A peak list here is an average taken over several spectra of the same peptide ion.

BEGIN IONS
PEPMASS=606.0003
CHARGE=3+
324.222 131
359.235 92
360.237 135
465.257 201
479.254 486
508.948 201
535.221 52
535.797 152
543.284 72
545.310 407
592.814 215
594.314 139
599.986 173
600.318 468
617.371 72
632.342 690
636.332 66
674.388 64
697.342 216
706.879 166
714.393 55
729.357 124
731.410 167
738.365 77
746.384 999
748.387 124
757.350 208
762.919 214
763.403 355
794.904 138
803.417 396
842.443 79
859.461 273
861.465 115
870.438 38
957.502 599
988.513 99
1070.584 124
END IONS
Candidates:
1. PILVHGGGPEINSWLAR [0.99]
Molecular formula: C83H130N24O22; Calculated monoisotopic mass: 1814.9792 Da; Backbone bonds with an ion: 12 of 16; Order not fixed by the main ion series: P1-I2, H5-G6, L15-R17
Marked peaks: y3 at 359.235 | y4 at 545.310 | y5 at 632.342 | y6 at 746.384 | y7 at 859.461 | y8 at 988.513 | y9²⁺ at 543.284 | y13²⁺ at 697.342 | y15²⁺ at 803.417 | b3 at 324.222 | b6 at 617.371 | b7 at 674.388 | b8 at 731.410 | b10 at 957.502 | b10²⁺ at 479.254 | b11 at 1070.584 | b11²⁺ at 535.797 | b12²⁺ at 592.814 | b13²⁺ at 636.332 | y7-NH3 at 842.443 | y14-NH3²⁺ at 738.365 | y15-NH3²⁺ at 794.904 | prec-H2O³⁺ at 599.986

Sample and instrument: The sample was obtained from Zea mays. Peptides were fragmented with CID.